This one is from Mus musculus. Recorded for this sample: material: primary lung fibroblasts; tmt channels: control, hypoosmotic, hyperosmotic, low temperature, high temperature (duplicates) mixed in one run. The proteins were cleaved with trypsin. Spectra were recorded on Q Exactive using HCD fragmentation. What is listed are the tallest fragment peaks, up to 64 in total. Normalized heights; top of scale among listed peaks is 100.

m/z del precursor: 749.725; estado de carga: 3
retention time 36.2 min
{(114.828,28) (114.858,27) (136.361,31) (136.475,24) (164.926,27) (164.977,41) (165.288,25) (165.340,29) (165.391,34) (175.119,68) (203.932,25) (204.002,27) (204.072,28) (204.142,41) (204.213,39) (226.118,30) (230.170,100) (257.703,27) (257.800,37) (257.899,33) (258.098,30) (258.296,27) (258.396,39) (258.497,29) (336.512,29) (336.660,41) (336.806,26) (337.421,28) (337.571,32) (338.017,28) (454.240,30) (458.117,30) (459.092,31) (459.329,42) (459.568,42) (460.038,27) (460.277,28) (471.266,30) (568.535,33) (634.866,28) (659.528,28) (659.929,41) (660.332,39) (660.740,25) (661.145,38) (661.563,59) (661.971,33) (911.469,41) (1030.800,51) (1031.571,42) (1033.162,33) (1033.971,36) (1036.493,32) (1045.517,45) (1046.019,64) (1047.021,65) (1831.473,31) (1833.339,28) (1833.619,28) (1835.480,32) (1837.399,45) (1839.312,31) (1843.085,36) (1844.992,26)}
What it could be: {"[TMT6plex]-SSEESTEK[TMT6plex]GPTGQPQAR": "90%"}
PTMs: a TMT 6/10/11-plex tag on the N-terminus and a TMT 6/10/11-plex tag on K8
Elemental formula: C87[13C]8H157N25[15N]2O35
Monoisotopic mass: 2246.1544 Da
Intensity explained: 15%
Cleavages seen: 4 of 16
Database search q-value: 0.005
Protein: CDKN1A interacting zinc finger protein 1 (Ciz1, Q8VEH2)
Taxon: Mus musculus
Measured neutral mass: 2246.153 Da
Order not shown by the fragments: S1-E7, G9-Q13, P14-A16
Labelled peaks: y1 175.119, y4 471.266, y9 911.469, y10 2+ 634.866, y4-NH3 454.240, b8-NH3 2+ 660.332, tag ion 230.170